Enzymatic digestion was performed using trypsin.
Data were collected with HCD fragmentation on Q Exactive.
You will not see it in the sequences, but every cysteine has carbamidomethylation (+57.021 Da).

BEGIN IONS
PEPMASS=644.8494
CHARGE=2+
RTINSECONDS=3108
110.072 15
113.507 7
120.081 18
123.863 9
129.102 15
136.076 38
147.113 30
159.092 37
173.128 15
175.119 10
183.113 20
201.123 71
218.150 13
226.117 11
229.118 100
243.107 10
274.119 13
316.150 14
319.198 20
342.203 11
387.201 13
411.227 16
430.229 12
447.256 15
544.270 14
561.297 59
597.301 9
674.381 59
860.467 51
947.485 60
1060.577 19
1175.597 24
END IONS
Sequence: IDLSWLNQTAK
Reliability: 0.65
Also possible: IDLSWINQTAK [0.30]
Measured neutral mass: 1287.684 Da
Annotation, assuming the first:
147.113 → y1
218.150 → y2
319.198 → y3
447.256 → y4
561.297 → y5
674.381 → y6
860.467 → y7
947.485 → y8
1060.577 → y9
1175.597 → y10
229.118 → b2
342.203 → b3
129.102 → y1-H2O
430.229 → y4-NH3
544.270 → y5-NH3
411.227 → b4-H2O
597.301 → b5-H2O
201.123 → a2
243.107 → int. NQ
274.119 → int. SW
316.150 → int. DLS
387.201 → int. LSW
159.092 → imm W